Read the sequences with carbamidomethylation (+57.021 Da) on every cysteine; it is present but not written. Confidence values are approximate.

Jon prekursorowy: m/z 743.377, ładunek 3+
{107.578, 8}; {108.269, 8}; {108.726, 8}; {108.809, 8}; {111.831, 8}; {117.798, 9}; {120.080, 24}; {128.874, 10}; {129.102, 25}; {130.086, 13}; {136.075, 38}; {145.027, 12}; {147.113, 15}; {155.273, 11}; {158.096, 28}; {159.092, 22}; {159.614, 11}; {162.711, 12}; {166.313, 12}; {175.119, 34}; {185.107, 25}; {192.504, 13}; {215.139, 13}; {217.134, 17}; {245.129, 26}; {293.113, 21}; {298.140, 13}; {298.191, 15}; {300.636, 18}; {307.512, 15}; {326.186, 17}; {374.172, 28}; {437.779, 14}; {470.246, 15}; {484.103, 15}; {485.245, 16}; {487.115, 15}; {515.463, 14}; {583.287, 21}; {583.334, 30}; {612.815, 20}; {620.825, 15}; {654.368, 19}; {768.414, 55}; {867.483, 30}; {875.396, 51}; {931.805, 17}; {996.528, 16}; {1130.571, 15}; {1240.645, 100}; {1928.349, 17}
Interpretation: [+26.0157]-WLEQYEIPFEVNALSAHR [0.90]
Modified residues: an acetaldehyde adduct on the N-terminus | Intensity explained: 60% | Bond coverage: 11 of 17 | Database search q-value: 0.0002 | Measured neutral mass: 2227.109 Da | Order not shown by the fragments: W1-L2, E3-Q4, Y5-E6, P8-F9, S15-H17
Peak identities:
{107.578, 8} [?]; {108.269, 8} [?]; {108.726, 8} [?]; {108.809, 8} [?]; {111.831, 8} [?]; {117.798, 9} [?]; {120.080, 24} [imm. F]; {128.874, 10} [?]; {129.102, 25} [?]; {130.086, 13} [?]; {136.075, 38} [imm. Y]; {145.027, 12} [?]; {147.113, 15} [?]; {155.273, 11} [?]; {158.096, 28} [?]; {159.092, 22} [imm. W]; {159.614, 11} [?]; {162.711, 12} [?]; {166.313, 12} [?]; {175.119, 34} [y1]; {185.107, 25} [a1]; {192.504, 13} [?]; {215.139, 13} [?]; {217.134, 17} [int. PF-CO]; {245.129, 26} [int. PF]; {293.113, 21} [int. YE]; {298.140, 13} [?]; {298.191, 15} [a2]; {300.636, 18} [?]; {307.512, 15} [?]; {326.186, 17} [b2]; {374.172, 28} [int. PFE]; {437.779, 14} [?]; {470.246, 15} [y4]; {484.103, 15} [?]; {485.245, 16} [?]; {487.115, 15} [?]; {515.463, 14} [?]; {583.287, 21} [b4]; {583.334, 30} [y5]; {612.815, 20} [?]; {620.825, 15} [y11^2]; {654.368, 19} [y6]; {768.414, 55} [y7]; {867.483, 30} [y8]; {875.396, 51} [b6]; {931.805, 17} [?]; {996.528, 16} [y9]; {1130.571, 15} [?]; {1240.645, 100} [y11]; {1928.349, 17} [?]

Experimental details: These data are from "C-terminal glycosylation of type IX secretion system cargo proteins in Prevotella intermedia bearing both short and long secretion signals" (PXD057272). The biological source of the sample is Prevotella intermedia ATCC 25611 = DSM 20706. Conditions of this sample: strain: ATCC 25611; medium: brain-heart infusion and tryptic soy broth with hemin, vitamin K and cysteine; time: 24 h growth. Protease: trypsin. Tandem mass spectra were obtained on Orbitrap Fusion Lumos.